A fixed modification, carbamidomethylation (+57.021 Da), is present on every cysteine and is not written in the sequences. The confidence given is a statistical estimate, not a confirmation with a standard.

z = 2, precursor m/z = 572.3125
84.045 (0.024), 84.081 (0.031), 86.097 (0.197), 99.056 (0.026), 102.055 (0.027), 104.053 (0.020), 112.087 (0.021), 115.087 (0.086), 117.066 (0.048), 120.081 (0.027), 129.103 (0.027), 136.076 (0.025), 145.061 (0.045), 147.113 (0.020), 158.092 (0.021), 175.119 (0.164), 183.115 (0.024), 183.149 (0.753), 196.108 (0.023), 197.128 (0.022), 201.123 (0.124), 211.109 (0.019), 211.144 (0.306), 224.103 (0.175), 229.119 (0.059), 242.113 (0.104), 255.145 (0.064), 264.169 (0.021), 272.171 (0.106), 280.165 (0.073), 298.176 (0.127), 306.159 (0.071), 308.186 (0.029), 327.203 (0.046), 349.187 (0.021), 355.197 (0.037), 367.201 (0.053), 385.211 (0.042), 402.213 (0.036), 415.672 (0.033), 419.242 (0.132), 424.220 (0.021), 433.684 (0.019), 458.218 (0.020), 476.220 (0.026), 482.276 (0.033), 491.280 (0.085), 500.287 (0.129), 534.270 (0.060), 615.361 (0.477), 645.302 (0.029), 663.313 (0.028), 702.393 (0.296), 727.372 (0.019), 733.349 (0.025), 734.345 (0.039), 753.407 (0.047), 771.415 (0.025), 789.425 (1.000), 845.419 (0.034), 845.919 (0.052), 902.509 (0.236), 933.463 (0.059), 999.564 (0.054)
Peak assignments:
175.12  y1 +R
272.17  y2 +P
419.24  y3 +F
615.36  y5 +PV
308.19  y5 2+
702.39  y6 +S
789.43  y7 +S
902.51  y8 +L
999.56  y9 +P
500.29  y9 2+
145.06  b2 +GS
242.11  b3 +P
355.20  b4 +L
158.09  y1-NH3
255.15  y2-NH3
402.21  y3-NH3
771.42  y7-H2O
491.28  y9-H2O 2+
224.10  b3-H2O
424.22  b5-H2O
117.07  a2
327.20  a4
183.15  internal PL-CO
197.13  internal PV
201.12  internal LS
211.14  internal PL
280.17  internal SPL-H2O
298.18  internal SPL
385.21  internal SPLS
86.10  imm. L/I
112.09  imm. R-NH3
120.08  imm. F
Peptide candidates:
* GSPLSSPVFPR	0.99
Elemental formula: C52H82N14O15
Theoretical neutral mass: 1142.6084 Da
Mass error: +1.8 ppm
Cleavages seen: 8 of 10
Protein's organism: Homo sapiens
Neutral mass: 1142.610 Da

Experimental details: The sample was obtained from Homo sapiens. Sample conditions: material: saphenous vein tissue; clinical group: varicose vein; extract: 4 M guanidine hydrochloride extract. Fragment ions were generated by HCD.